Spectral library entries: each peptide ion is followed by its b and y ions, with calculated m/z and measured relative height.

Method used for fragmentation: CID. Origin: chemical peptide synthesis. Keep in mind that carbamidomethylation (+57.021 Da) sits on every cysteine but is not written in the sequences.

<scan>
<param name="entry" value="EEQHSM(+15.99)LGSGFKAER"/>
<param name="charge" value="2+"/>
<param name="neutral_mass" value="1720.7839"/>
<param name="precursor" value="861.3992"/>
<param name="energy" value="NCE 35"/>
<masses>375.199 503.294 524.210 610.256 611.242 650.362 668.327 707.383 732.357 758.277 794.416 796.878 851.437 964.521 1111.556 1198.589 1335.647 1347.600 1547.679</masses>
<heights>285 214 214 71 143 357 571 285 714 143 285 999 999 428 285 714 143 71 143</heights>
<ion>"y3" "y4" "b4" "b11^2" "b5" "y5" "y12^2" "y6" "y13^2" "b6" "y7" "y14^2" "y8" "y9" "y10" "y11" "y12" "b12" "b14"</ion>
</scan>

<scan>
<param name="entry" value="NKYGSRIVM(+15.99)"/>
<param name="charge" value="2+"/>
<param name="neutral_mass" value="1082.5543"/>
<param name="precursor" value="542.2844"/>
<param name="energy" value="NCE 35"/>
<masses>166.053 243.145 265.122 353.685 378.206 406.208 410.227 459.761 463.230 485.263 534.307 621.339 678.360 706.363 819.447 841.424 918.516</masses>
<heights>110 200 50 30 30 320 20 240 20 200 999 60 699 50 60 989 210</heights>
<ion>"y1" "b2" "y2" "b6^2" "y3" "b3" "b7^2" "b8^2" "b4" "y8^2" "y4" "y5" "y6" "b6" "b7" "y7" "b8"</ion>
</scan>

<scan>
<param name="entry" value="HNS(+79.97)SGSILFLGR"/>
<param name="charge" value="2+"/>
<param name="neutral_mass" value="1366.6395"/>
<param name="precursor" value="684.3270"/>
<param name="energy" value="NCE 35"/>
<masses>232.140 252.109 345.224 382.142 403.250 419.107 431.761 475.277 492.293 506.139 512.218 558.776 563.161 568.760 597.271 605.377 615.798 650.193 718.461 763.277 805.493 862.515 876.361 949.547 1023.430 1116.545 1136.514 1193.535 1230.588</masses>
<heights>180 869 310 30 50 120 20 30 909 30 20 50 90 40 40 699 140 90 290 120 170 440 300 999 170 430 190 30 150</heights>
<ion>"y2" "b2" "y3" "b7^2" "y7^2" "b3" "y8^2" "y9^2" "y4" "b4" "b9^2" "y10^2" "b5" "b10^2" "b11^2" "y5" "y11^2" "b6" "y6" "b7" "y7" "y8" "b8" "y9" "b9" "y10" "b10" "b11" "y11"</ion>
</scan>

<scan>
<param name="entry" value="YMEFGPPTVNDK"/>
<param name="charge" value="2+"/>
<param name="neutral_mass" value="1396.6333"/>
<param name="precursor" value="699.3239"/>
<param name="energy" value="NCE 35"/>
<masses>262.140 295.111 376.183 385.706 414.217 424.154 475.251 552.272 571.222 576.299 617.792 628.244 673.352 725.296 770.404 822.349 827.426 923.397 974.494 1022.465 1103.537 1136.508 1234.577 1251.535</masses>
<heights>30 210 100 40 30 310 50 110 270 20 60 370 70 20 999 10 829 30 619 120 450 40 10 40</heights>
<ion>"y2" "b2" "y3" "y7^2" "y8^2" "b3" "y4" "y10^2" "b4" "y5" "y11^2" "b5" "y6" "b6" "y7" "b7" "y8" "b8" "y9" "b9" "y10" "b10" "y11" "b11"</ion>
</scan>

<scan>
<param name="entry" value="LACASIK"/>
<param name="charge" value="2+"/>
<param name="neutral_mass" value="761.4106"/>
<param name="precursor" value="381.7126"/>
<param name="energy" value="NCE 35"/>
<masses>147.113 185.128 289.652 325.171 345.159 347.229 418.266 578.297 649.334</masses>
<heights>20 250 60 20 60 30 120 999 240</heights>
<ion>"y1" "b2" "y5^2" "y6^2" "b3" "y3" "y4" "y5" "y6"</ion>
</scan>

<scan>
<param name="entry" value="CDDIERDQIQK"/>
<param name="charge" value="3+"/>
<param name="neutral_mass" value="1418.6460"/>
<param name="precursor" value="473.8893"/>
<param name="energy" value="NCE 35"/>
<masses>147.113 258.661 275.171 276.065 388.255 391.092 394.225 395.163 452.677 458.746 504.176 515.288 516.314 572.801 573.248 630.315 631.341 633.218 637.278 1032.405 1145.489</masses>
<heights>77 102 51 154 128 282 282 77 333 666 51 563 384 999 794 461 282 51 179 51 26</heights>
<ion>"y1" "y4^2" "y2" "b2" "y3" "b3" "y6^2" "b6^2" "b7^2" "y7^2" "b4" "y8^2" "y4" "y9^2" "b9^2" "y10^2" "y5" "b5" "b10^2" "b8" "b9"</ion>
</scan>

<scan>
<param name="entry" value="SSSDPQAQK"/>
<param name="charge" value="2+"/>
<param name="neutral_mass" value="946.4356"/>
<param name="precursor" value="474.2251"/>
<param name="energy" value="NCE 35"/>
<masses>147.113 175.071 262.103 275.171 286.164 346.208 377.130 387.193 430.709 571.320 602.242 673.279 686.347 773.379 801.337</masses>
<heights>121 344 69 86 138 121 431 431 190 896 121 103 327 999 172</heights>
<ion>"y1" "b2" "b3" "y2" "y5^2" "y3" "b4" "y7^2" "y8^2" "y5" "b6" "b7" "y6" "y7" "b8"</ion>
</scan>

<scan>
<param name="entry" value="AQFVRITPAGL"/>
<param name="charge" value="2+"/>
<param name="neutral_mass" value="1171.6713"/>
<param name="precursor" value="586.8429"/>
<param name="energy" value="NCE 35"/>
<masses>189.123 200.103 260.160 347.171 357.213 358.216 408.740 413.761 446.240 457.266 458.261 487.295 492.785 521.296 551.324 571.345 602.341 715.425 727.446 816.473 826.515 973.583 984.562 1041.584</masses>
<heights>20 50 10 40 709 110 10 20 30 40 160 30 170 310 30 50 50 160 80 999 80 260 80 20</heights>
<ion>"y2" "b2" "y3" "b3" "y4" "b6^2" "b7^2" "y8^2" "b4" "b8^2" "y5" "y9^2" "b9^2" "b10^2" "y10^2" "y6" "b5" "b6" "y7" "b7" "y8" "y9" "b9" "b10"</ion>
</scan>

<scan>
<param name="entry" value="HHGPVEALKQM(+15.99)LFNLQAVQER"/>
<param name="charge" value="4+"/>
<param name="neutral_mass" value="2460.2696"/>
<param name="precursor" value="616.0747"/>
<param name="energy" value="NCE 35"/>
<masses>243.454 266.148 275.125 301.666 304.162 329.159 364.677 365.696 415.545 421.219 422.238 432.220 453.240 479.259 485.267 502.262 528.268 531.289 540.956 549.296 552.793 577.971 602.326 609.336 620.658 622.814 644.337 645.344 657.310 677.359 678.366 679.356 682.853 710.717 728.347 729.725 730.384 746.882 752.890 763.060 775.411 809.912 810.930 841.432 843.468 866.454 867.472 930.483 957.511 966.001 967.512 969.526</masses>
<heights>20 10 10 20 30 10 30 40 30 30 70 130 60 30 60 60 30 280 200 80 50 999 420 10 30 40 420 200 20 140 30 270 30 110 50 40 270 30 230 70 40 430 130 30 50 120 70 50 60 60 20 10</heights>
<ion>"b7^3" "y4^2" "b2" "y5^2" "y2" "b6^2" "b7^2" "y6^2" "b11^3" "b8^2" "y7^2" "y3" "b12^3" "y8^2" "b9^2" "b13^3" "b5" "y4" "y13^3" "b10^2" "y9^2" "b15^3" "y5" "y10^2" "b16^3" "b11^2" "b17^3" "y16^3" "b6" "b18^3" "y17^3" "b12^2" "y11^2" "y18^3" "b7" "y19^3" "y6" "y12^2" "b13^2" "b20^3" "y20^3" "b14^2" "y13^2" "b8" "y7" "b15^2" "y14^2" "b16^2" "y8" "b17^2" "y16^2" "b9"</ion>
</scan>